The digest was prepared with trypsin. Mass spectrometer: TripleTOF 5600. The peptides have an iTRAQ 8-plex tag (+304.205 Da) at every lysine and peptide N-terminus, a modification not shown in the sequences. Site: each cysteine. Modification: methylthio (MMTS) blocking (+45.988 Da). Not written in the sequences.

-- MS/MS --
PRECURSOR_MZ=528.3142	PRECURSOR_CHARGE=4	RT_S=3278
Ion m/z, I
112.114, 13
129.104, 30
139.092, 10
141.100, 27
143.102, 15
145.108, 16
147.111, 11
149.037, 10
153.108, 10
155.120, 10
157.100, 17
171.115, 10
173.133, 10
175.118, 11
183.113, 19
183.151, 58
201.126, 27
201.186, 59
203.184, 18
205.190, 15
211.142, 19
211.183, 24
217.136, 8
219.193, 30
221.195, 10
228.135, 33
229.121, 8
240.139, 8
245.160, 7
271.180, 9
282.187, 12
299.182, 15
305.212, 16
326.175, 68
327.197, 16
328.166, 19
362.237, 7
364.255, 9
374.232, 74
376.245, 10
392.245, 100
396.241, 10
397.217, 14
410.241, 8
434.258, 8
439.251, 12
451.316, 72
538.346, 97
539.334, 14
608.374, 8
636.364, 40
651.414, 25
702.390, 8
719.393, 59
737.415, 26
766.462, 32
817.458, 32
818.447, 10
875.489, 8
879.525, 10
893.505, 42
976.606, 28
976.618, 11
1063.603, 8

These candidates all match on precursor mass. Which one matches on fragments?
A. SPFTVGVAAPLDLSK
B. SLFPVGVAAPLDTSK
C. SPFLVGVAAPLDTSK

Answer: A

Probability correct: 99%
Peak annotations:
y1: 451.316
y2: 538.346
y4: 766.462
y6: 976.606
b1: 392.245
b3: 636.364
b4: 737.415
b6: 893.505
b8: 1063.603
b4-H2O: 719.393
b6-H2O: 875.489
a1: 364.255
a3: 608.374
internal-GVA: 228.135
internal-PLDL: 439.251
whole tag: 305.212